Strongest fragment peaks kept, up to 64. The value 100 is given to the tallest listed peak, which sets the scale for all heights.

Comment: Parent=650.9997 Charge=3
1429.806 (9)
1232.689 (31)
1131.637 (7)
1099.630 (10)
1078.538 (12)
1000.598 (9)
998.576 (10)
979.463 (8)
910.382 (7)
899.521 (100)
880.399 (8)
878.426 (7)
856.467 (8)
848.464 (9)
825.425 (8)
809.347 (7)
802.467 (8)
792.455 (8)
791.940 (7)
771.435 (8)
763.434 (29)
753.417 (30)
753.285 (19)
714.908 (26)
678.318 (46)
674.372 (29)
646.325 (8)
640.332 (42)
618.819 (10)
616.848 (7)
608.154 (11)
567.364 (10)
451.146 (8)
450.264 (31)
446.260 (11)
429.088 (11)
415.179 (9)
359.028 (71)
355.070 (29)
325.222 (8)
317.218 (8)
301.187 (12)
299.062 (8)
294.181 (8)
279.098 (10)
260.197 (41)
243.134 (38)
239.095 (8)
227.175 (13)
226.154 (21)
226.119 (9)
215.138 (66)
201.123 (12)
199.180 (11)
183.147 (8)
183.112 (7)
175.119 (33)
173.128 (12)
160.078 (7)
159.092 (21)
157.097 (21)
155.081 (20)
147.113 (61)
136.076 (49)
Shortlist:
- (+43.01)-MKGDYDVTVPKVEGEIK [99%]
Molecular formula: C85H139N21O29S
Monoisotopic mass: 1949.9768 Da
Precursor error: +0.2 ppm
Intensity explained: 35%
Cleavages seen: 8 of 16
Order taken from the database: M1-D6, T8-V9, V12-E13, G14-E15
Explained peaks:
1429.806 (9) = ?
1232.689 (31) = ?
1131.637 (7) = ?
1099.630 (10) = y10
1078.538 (12) = ?
1000.598 (9) = ?
998.576 (10) = ?
979.463 (8) = ?
910.382 (7) = ?
899.521 (100) = y8
880.399 (8) = ?
878.426 (7) = ?
856.467 (8) = ?
848.464 (9) = ?
825.425 (8) = ?
809.347 (7) = ?
802.467 (8) = y7
792.455 (8) = ?
791.940 (7) = ?
771.435 (8) = ?
763.434 (29) = ?
753.417 (30) = ?
753.285 (19) = b6
714.908 (26) = ?
678.318 (46) = ?
674.372 (29) = y6
646.325 (8) = ?
640.332 (42) = int(PKVEGE)
618.819 (10) = ?
616.848 (7) = ?
608.154 (11) = ?
567.364 (10) = ?
451.146 (8) = int(GDYD)
450.264 (31) = y8++
446.260 (11) = y4
429.088 (11) = ?
415.179 (9) = int(VEGE)
359.028 (71) = ?
355.070 (29) = ?
325.222 (8) = int(VPK)
317.218 (8) = ?
301.187 (12) = ?
299.062 (8) = ?
294.181 (8) = ?
279.098 (10) = ?
260.197 (41) = y2
243.134 (38) = ?
239.095 (8) = ?
227.175 (13) = ?
226.154 (21) = ?
226.119 (9) = ?
215.138 (66) = ?
201.123 (12) = ?
199.180 (11) = ?
183.147 (8) = ?
183.112 (7) = ?
175.119 (33) = ?
173.128 (12) = ?
160.078 (7) = ?
159.092 (21) = ?
157.097 (21) = ?
155.081 (20) = ?
147.113 (61) = y1
136.076 (49) = Imm-Y

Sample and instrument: The sample analysed here came from Homo sapiens. The sample: material: lung tissue; clinical group: adjacent non-tumor lung; method: label-free LC-MS/MS, Q Exactive, basic reversed-phase fractionation; fraction: bRPLC fraction 10. Proteins were cut into peptides with trypsin. Fragmentation was carried out by HCD.